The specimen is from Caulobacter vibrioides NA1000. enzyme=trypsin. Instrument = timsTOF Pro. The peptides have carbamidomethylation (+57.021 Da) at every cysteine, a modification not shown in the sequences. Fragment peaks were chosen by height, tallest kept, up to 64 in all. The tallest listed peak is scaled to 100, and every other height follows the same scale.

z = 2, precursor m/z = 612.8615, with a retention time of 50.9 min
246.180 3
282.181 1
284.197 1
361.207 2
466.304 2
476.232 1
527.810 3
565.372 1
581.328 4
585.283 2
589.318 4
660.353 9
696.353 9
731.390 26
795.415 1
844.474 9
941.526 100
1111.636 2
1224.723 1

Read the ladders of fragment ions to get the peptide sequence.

The precursor sits at m/z 612.8615 with charge 2+, so the neutral mass is 1223.708 Da.

y ladder from the C-terminus, baseline water + proton = 19.018:
y2 246.180: +227.162 = perhaps K + V (order unknown)
y3 361.207: +115.027 = D
y4 476.232: +115.025 = D
y5 589.318: +113.086 = L/I
y6 660.353: +71.035 = A
y7 731.390: +71.037 = A
y8 844.474: +113.084 = L/I
y9 941.526: +97.052 = P
y11 1111.636: +170.110 = perhaps A + V, or G + L/I (order unknown)
The last y ion falls 113.08 short of MH+, which corresponds to L/I

b series, read from the N-terminus, beginning at a proton (1.007):
b 284.197: +283.190 = an open gap
b 565.372: +281.175 = an open gap

From these steps alone: L(170.110 Da)PLAALDD(227.162 Da). L stands for leucine or isoleucine, which have the same mass.

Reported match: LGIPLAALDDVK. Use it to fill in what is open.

170.110: GI, 170.106 by calculation
227.162: VK, 227.163 by calculation
Its calculated mass is 1223.713 Da, and the precursor gives 1223.708.

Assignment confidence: very high, 99%
Peak labels: 246.18 = y2; 361.21 = y3; 476.23 = y4; 589.32 = y5; 660.35 = y6; 731.39 = y7; 844.47 = y8; 941.53 = y9; 527.81 = y10^2; 1111.64 = y11; 284.20 = b3; 565.37 = b6; 1224.72 = prec; 282.18 = internal PLA; 466.30 = internal PLAAL; 581.33 = internal PLAALD